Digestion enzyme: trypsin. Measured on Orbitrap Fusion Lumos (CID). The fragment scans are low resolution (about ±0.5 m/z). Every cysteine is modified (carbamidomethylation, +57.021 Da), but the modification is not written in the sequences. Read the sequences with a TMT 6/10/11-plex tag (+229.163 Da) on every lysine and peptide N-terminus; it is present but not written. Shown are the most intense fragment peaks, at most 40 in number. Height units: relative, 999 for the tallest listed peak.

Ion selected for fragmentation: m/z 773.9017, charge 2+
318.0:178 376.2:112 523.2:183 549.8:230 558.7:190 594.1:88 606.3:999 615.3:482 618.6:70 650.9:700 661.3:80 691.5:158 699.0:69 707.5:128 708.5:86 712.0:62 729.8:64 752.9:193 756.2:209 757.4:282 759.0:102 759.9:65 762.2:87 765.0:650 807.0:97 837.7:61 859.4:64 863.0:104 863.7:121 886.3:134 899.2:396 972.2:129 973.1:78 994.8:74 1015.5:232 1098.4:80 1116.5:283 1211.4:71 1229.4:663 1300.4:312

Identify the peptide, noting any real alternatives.
* IDWIEETIANN (confidence 99%)

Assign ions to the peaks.
y3 at 318.0 | y6 at 661.3 | b4 at 757.4 | precursor-H2O++ at 765.0 | y8-NH3 or b5 at 886.3 | b6 at 1015.5 | b7-H2O at 1098.4 | b7 at 1116.5 | b8-H2O at 1211.4 | b8 at 1229.4 | b9 at 1300.4

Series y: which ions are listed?
y3 and y6.

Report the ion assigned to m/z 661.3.
The peak at m/z 661.3 is y6: the last 6 residues (ETIANN), charge 1+.

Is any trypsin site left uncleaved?
None were missed.

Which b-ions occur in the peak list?
b4, b6, b7, b8 and b9.